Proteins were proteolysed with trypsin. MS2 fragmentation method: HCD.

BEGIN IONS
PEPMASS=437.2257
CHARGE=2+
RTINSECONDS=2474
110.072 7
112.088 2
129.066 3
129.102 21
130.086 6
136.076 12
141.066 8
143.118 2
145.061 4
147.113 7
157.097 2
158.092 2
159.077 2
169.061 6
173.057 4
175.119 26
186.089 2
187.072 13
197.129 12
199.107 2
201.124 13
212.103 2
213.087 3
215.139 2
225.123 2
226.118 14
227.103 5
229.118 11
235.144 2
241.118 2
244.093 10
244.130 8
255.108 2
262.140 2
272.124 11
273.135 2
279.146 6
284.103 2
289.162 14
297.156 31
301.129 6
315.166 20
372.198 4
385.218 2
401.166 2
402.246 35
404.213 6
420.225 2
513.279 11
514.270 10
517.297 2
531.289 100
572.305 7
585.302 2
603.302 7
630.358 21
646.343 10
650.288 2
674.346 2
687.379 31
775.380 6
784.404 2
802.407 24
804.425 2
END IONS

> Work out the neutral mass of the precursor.
Applying (m/z − 1.00728) × 2 yields 872.437 Da.

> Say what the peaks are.
ion	m/z
y1 +R	175.119
y2 +N	289.162
y3 +I	402.246
y4 +E	531.289
y5 +V	630.358
y6 +G	687.379
y7 +N(deam)	802.407
b2 +AN(deam)	187.072
b3 +G	244.093
y1-NH3	158.092
y3-NH3	385.218
y4-H2O	513.279
b2-H2O	169.061
a2	159.077
internal-GV-CO	129.102
internal-N(deam)G-CO	145.061
internal-GV	157.097
internal-N(deam)G	173.057
internal-VE-CO	201.124
internal-VE	229.118
internal-N(deam)GV	272.124
internal-N(deam)GVE	401.166
Imm-R-NH3	112.088

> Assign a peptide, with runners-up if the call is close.
1. AN(deam)GVEINR (0.99)

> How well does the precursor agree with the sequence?
The expected m/z is 437.2249, making the error +1.9 ppm.